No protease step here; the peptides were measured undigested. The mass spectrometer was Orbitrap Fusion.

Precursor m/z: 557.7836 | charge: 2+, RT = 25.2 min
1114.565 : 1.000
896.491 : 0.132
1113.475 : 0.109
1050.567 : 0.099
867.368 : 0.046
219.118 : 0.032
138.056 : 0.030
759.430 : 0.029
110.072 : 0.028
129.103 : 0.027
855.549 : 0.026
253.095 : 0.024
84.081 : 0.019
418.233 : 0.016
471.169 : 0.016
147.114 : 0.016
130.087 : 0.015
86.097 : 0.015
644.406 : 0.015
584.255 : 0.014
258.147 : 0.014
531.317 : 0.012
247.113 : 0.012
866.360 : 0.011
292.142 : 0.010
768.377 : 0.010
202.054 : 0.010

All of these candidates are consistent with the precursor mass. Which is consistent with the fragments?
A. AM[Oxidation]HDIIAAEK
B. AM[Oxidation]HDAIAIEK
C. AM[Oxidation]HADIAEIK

Which one? A, AM[Oxidation]HDIIAAEK. Matched b and y fragment ions: 9 for A, 5 for B and 3 for C.

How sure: near certain, 99%
Assigned peaks: 84.08 (immonium K-NH3); 86.10 (immonium L/I); 110.07 (immonium H); 129.10 (y1-H2O); 130.09 (y1-NH3); 147.11 (y1); 258.15 (y2-H2O); 292.14 (b3-CH4SO); 418.23 (y4); 471.17 (b4); 531.32 (y5); 584.26 (b5); 644.41 (y6); 759.43 (y7); 768.38 (b7); 896.49 (y8); 1114.57 (prec)